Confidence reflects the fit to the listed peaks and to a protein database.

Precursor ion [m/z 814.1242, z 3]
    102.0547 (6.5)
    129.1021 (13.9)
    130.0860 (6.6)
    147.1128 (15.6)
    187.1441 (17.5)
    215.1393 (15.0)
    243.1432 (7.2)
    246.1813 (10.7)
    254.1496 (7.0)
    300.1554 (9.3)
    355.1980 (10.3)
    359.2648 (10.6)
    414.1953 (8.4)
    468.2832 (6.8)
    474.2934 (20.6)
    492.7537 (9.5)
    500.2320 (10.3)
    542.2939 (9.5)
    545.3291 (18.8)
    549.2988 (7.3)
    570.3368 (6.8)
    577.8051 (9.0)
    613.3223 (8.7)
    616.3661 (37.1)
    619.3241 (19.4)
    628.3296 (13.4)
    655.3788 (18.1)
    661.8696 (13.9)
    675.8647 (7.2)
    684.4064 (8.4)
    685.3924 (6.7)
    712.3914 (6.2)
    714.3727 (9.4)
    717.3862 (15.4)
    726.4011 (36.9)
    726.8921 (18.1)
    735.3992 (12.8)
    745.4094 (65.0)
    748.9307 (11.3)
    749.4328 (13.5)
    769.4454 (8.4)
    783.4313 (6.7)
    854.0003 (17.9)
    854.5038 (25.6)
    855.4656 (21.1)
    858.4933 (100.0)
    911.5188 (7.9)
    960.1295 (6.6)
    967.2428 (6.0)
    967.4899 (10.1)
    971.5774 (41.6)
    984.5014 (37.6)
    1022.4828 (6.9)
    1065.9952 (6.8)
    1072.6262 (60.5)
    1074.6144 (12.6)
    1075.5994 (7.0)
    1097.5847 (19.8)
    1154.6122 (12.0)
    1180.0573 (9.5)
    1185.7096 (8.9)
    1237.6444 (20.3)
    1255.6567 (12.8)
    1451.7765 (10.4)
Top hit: ADINKIAEELGTLTILEAADLVK
Estimated confidence: confident
Mods: none | Chemical formula: C108H186N26O37 | Monoisotopic mass: 2439.3472 Da | Precursor mass error: +1.5 ppm | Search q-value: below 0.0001 | From protein: Large ribosomal subunit protein bL12 (rplL, B2UQY3) | Residues: 2-24 | Taxon: Akkermansia muciniphila | Precursor neutral mass: 2439.351 Da
Assignments: 147.1128 [y1]; 246.1813 [y2]; 359.2648 [y3]; 474.2934 [y4]; 545.3291 [y5]; 616.3661 [y6]; 745.4094 [y7]; 858.4933 [y8]; 971.5774 [y9]; 1072.6262 [y10]; 1185.7096 [y11]; 300.1554 [b3]; 414.1953 [b4]; 542.2939 [b5]; 655.3788 [b6]; 855.4656 [b8]; 984.5014 [b9]; 492.7537 [b9 2+]; 1097.5847 [b10]; 549.2988 [b10 2+]; 1154.6122 [b11]; 577.8051 [b11 2+]; 1255.6567 [b12]; 628.3296 [b12 2+]; 735.3992 [b14 2+]; 129.1021 [y1-H2O]; 130.0860 [y1-NH3]; 355.1980 [b7-NH3 2+]; 1237.6444 [b12-H2O]; 619.3241 [b12-H2O 2+]; 675.8647 [b13-H2O 2+]; 1451.7765 [b14-H2O]; 783.4313 [b15-NH3 2+]; 187.1441 [internal-TL-CO]; 215.1393 [internal-TL]; 243.1432 [internal-NK]; 102.0547 [imm. E]

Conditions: Taxonomy: Akkermansia muciniphila ATCC BAA-835. Sample details: strain: MucT (ATCC BAA-835); material: cells; medium: basal medium; treatment: vehicle control; time: 21 h. Digestion: trypsin. The instrument in this experiment was Orbitrap Exploris 480; ions were fragmented by HCD.